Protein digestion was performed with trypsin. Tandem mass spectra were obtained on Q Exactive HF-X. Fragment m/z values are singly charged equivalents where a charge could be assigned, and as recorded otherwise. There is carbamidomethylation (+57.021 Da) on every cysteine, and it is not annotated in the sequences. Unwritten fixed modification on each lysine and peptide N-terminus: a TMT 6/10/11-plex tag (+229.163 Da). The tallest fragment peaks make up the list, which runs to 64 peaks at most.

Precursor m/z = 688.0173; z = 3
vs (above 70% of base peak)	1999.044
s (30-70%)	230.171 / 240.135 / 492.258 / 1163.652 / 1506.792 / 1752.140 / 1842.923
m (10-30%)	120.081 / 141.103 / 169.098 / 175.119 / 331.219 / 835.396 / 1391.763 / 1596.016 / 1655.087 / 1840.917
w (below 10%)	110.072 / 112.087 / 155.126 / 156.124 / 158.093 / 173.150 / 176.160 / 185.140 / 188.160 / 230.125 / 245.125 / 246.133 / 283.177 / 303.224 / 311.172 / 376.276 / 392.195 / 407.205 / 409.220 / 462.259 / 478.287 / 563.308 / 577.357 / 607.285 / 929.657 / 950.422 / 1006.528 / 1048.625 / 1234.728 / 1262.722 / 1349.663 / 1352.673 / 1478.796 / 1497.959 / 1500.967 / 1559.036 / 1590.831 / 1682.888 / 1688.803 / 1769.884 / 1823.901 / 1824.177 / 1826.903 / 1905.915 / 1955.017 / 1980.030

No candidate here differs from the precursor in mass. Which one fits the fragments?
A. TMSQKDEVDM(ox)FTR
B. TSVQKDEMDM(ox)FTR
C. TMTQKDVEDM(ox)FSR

Option C. Counting the matched b and y ions gives 3 for A, 2 for B and 10 for C.

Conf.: confident
Assigned peaks: [(112.087, "imm(R-NH3)"), (120.081, "imm(F)"), (158.093, "y1-NH3+"), (175.119, "y1+"), (230.171, "cleaved tag"), (245.125, "y2-NH3+"), (303.224, "a1+"), (331.219, "b1+"), (392.195, "y3-NH3+"), (409.220, "y3+"), (462.259, "b2+"), (492.258, "y4-CH4SO+"), (563.308, "b3+"), (607.285, "y5-CH4SO+"), (835.396, "y7-CH4SO+"), (950.422, "y8-CH4SO+"), (1048.625, "b5+"), (1163.652, "b6+"), (1234.728, "a7+"), (1262.722, "b7+"), (1391.763, "b8+"), (1478.796, "a9+"), (1506.792, "b9+")]